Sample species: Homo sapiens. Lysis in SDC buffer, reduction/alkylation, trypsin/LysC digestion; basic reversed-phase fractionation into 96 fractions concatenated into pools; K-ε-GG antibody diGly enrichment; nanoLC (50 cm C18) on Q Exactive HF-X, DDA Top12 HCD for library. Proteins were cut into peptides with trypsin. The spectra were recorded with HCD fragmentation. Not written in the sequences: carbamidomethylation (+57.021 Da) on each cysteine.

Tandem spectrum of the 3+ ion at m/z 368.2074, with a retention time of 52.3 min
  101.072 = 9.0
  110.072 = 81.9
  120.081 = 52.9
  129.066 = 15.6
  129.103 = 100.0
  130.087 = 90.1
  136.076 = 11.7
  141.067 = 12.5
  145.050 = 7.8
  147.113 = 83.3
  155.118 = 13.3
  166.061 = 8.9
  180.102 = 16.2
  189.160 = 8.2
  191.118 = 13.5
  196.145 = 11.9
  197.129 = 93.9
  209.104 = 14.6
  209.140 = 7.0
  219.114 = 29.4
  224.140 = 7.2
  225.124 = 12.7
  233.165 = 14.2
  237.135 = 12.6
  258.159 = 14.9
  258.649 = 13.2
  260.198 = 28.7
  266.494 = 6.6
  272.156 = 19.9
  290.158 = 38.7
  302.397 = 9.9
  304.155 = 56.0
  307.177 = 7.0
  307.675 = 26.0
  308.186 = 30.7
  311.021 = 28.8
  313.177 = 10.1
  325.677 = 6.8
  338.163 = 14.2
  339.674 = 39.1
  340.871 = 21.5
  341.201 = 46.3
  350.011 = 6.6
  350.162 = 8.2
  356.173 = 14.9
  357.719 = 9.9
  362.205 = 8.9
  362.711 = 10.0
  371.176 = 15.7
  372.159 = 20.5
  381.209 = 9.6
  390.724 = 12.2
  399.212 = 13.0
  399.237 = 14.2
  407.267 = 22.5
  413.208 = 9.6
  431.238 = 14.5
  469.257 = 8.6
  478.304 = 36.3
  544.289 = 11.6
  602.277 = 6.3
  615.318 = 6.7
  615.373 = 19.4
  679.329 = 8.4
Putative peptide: QLM(+15.99)VHAFIK
Confidence in the match: 0.99
Competing matches: none
Mods: oxidation on M3; Calculated monoisotopic mass: 1101.6005 Da; Explained intensity: 59%; Backbone bonds with an ion: 7 of 8; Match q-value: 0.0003; Taxon: Homo sapiens; Measured neutral mass: 1101.600 Da
Peak assignments: 101.072 = a1, 110.072 = imm H, 120.081 = imm F, 129.103 = y1-18, 130.087 = y1-17, 147.113 = y1, 191.118 = int. AF-28, 209.104 = int. HA, 209.140 = int. VH-28, 219.114 = int. AF, 224.140 = b2-18, 225.124 = b2-17, 237.135 = int. VH, 260.198 = y2, 304.155 = b5-18^2, 308.186 = y5^2, 339.674 = b6-18^2, 356.173 = int. HAF, 357.719 = y6^2, 362.205 = prec-18^3, 371.176 = b3-18, 372.159 = b3-17, 399.237 = y7-64^2, 407.267 = y3, 413.208 = b7-18^2, 431.238 = y7^2, 469.257 = int. HAFI, 478.304 = y4, 679.329 = b6-17